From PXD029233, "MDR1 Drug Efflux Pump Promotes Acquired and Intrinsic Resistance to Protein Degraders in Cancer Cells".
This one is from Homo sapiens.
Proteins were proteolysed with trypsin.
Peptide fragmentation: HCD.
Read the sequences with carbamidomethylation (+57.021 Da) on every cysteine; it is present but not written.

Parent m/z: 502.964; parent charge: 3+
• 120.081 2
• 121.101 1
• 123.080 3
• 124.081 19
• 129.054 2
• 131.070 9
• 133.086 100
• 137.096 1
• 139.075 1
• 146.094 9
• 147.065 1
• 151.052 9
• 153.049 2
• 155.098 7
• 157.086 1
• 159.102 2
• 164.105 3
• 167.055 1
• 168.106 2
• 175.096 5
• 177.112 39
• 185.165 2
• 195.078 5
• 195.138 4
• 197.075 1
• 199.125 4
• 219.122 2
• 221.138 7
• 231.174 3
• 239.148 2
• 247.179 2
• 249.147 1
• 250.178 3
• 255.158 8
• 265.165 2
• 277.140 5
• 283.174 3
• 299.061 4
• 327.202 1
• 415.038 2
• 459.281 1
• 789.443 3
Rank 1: unknown